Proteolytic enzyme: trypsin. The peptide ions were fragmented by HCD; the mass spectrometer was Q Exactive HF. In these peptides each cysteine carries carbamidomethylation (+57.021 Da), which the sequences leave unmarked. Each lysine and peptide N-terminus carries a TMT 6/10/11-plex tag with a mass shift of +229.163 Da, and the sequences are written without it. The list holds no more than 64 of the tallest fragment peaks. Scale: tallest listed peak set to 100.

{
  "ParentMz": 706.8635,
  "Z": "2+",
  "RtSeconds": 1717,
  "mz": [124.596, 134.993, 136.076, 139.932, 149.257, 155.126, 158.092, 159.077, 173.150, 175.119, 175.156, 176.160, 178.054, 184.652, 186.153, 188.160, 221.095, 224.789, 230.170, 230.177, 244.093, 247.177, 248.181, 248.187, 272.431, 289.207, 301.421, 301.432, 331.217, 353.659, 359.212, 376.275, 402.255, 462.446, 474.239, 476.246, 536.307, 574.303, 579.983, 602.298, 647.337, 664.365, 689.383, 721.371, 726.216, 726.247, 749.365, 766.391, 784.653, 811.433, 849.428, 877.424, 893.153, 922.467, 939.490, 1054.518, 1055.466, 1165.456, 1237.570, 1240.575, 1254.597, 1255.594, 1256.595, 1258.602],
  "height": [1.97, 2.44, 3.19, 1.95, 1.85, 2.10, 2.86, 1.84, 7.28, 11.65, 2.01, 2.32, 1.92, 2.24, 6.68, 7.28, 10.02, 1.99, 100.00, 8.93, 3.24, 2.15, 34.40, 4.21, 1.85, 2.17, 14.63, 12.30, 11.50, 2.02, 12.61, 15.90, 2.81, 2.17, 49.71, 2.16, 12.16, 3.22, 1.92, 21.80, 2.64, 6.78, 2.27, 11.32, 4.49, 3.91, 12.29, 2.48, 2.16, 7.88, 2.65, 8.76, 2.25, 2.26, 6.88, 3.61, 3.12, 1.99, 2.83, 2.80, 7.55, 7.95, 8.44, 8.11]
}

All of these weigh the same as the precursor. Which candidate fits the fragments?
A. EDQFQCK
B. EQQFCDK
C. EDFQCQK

It's A: EDQFQCK.

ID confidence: 99%
What each peak is: y1 (376.28); y2 (536.31); y3 (664.37); y4 (811.43); y5 (939.49); y6 (1054.52); b1 (359.21); b2 (474.24); b3 (602.30); b4 (749.37); b5 (877.42); y3-NH3 (647.34); y5-NH3 (922.47); a1 (331.22); a3 (574.30); a4 (721.37); a5 (849.43); tag ion (230.17)